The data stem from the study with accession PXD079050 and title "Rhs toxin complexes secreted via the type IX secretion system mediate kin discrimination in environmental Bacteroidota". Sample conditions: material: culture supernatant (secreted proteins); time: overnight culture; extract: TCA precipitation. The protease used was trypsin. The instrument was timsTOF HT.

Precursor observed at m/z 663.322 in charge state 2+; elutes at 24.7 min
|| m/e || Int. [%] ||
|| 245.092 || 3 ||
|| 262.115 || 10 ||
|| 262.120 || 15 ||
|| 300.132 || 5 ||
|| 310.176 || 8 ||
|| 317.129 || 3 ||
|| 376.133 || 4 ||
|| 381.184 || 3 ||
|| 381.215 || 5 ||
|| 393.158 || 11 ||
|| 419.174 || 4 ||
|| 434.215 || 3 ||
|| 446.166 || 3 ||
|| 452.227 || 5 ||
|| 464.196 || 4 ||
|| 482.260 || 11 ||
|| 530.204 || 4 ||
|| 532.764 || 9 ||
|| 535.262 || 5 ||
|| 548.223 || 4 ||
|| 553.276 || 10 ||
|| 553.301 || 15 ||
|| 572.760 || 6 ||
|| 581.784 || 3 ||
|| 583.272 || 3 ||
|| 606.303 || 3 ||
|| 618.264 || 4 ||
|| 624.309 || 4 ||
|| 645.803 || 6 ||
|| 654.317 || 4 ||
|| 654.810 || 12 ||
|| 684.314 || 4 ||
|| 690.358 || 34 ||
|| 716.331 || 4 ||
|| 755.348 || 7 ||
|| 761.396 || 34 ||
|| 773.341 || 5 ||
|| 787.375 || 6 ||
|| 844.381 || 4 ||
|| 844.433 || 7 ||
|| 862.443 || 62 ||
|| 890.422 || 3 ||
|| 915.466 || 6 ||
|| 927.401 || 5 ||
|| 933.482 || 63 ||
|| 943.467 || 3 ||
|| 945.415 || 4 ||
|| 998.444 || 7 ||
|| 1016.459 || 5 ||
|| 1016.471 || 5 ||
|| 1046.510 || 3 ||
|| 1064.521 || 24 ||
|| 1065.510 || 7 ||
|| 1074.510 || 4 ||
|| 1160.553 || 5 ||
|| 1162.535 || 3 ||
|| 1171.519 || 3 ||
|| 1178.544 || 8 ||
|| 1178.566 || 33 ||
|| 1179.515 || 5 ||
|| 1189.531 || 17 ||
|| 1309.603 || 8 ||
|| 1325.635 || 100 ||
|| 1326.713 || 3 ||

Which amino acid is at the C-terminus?
Lysine (K)

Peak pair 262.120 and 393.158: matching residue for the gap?
Gap: 131.038 | Match: methionine (M) | Residue mass: 131.040

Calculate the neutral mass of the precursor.
Using (m/z − 1.00728) × 2, the mass is 1324.629 Da.

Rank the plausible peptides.
FNMATAHATAYK, 99%

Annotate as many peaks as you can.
{"310.176": "y_2", "381.215": "y_3", "482.260": "y_4", "553.301": "y_5", "690.358": "y_6", "761.396": "y_7", "862.443": "y_8", "933.482": "y_9", "1064.521": "y_10", "532.764": "y_10++", "1178.566": "y_11", "262.120": "b_2", "393.158": "b_3", "464.196": "b_4", "773.341": "b_7", "844.381": "b_8", "945.415": "b_9", "1016.459": "b_10", "1179.515": "b_11", "844.433": "y_8-H2O", "915.466": "y_9-H2O", "1046.510": "y_10-H2O", "1160.553": "y_11-H2O", "245.092": "b_2-NH3", "376.133": "b_3-NH3", "548.223": "b_5-NH3", "618.264": "b_6-H2O", "998.444": "b_10-H2O", "654.317": "precursor-H2O++", "654.810": "precursor-NH3++", "1325.635": "precursor", "317.129": "int. NMA"}

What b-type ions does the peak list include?
b2, b3, b4, b7, b8, b9, b10 and b11.

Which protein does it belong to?
Carboxymuconolactone decarboxylase family protein (D1632_15040, A0A3M7LA27), residues 5 to 16 (not unique: other genes encoding it, 1).